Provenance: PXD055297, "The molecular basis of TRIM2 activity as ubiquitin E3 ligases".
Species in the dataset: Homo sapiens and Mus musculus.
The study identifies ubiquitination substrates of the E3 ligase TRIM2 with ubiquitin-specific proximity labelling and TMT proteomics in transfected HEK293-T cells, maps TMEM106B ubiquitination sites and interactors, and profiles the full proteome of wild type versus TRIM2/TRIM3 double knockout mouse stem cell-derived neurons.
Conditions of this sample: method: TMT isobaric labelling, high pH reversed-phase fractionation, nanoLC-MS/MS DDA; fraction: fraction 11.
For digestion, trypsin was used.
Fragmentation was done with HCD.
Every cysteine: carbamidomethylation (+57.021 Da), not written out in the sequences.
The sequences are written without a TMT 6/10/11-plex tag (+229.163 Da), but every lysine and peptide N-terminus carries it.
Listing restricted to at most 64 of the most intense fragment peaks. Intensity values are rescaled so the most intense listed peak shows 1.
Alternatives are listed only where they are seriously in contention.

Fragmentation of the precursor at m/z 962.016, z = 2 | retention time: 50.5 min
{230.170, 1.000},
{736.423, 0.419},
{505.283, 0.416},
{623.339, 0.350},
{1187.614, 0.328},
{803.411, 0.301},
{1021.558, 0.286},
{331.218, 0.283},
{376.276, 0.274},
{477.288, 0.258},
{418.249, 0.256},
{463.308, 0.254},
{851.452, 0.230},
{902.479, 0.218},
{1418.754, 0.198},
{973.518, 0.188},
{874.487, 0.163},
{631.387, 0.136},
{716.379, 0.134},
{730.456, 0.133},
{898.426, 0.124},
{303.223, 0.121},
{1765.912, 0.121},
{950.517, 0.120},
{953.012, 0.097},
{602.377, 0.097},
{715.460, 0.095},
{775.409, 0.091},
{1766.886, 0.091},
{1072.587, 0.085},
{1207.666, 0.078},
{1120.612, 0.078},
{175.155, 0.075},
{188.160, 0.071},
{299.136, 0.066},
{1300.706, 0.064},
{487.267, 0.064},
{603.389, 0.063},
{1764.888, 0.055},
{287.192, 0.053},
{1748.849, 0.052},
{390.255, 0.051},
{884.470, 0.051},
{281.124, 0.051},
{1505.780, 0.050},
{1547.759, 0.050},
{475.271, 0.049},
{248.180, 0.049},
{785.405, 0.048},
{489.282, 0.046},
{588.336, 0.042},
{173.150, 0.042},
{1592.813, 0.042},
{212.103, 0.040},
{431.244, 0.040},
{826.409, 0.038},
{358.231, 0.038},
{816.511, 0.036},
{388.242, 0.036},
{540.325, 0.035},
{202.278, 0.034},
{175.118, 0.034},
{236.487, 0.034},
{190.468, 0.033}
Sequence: TSSPNSVAVDICSK
Confidence: 99%
Modifications: only the fixed ones; Elemental formula: C75[13C]8H141N19[15N]2O28S; Theoretical neutral mass: 1922.0185 Da; Organism: Mus musculus; Observed mass: 1922.017 Da
Peak labels: {"int PN": 212.103, "intact tag": 230.170, "int SPN-18": 281.124, "int SPN": 299.136, "a1": 303.223, "b1": 331.218, "y1": 376.276, "a2": 390.255, "b2": 418.249, "y2": 463.308, "a3": 477.288, "b3-18": 487.267, "b3": 505.283, "y3": 623.339, "b5": 716.379, "y4": 736.423, "b6-18": 785.405, "b6": 803.411, "y5": 851.452, "a7": 874.487, "b7-18": 884.470, "b7": 902.479, "y6": 950.517, "p-18^2+": 953.012, "b8": 973.518, "y7": 1021.558, "b9": 1072.587, "b10": 1187.614, "y9": 1207.666, "b11": 1300.706, "y11": 1418.754, "y12": 1505.780, "b13": 1547.759, "y13": 1592.813}